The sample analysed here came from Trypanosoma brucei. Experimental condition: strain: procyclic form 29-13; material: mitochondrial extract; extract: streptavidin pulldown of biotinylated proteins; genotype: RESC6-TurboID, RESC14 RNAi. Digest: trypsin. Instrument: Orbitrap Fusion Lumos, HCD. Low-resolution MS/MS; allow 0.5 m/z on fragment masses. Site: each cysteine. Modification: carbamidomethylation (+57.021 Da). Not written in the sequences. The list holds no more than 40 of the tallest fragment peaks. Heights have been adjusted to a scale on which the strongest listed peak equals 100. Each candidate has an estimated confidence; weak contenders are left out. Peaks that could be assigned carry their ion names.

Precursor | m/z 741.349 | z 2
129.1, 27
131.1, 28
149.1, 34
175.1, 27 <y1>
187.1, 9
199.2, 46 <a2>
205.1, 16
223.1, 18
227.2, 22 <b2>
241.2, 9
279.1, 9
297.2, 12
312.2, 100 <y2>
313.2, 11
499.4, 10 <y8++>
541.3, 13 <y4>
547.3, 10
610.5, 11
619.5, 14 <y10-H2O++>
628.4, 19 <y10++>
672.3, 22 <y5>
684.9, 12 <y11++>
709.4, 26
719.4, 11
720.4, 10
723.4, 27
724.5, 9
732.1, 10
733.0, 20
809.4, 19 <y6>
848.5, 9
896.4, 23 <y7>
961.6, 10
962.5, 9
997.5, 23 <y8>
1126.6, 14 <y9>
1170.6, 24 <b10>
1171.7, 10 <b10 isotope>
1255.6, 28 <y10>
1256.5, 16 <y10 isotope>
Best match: LIEETSHMNDHR
ID confidence: firm
Modifications: none; Formula: C60H96N20O22S; Source protein: 3-hydroxyacyl-CoA dehydrogenase C-terminal domain-containing protein (Tb10.70.3190, Q38BJ2); Organism: Trypanosoma brucei; Measured neutral mass: 1480.683 Da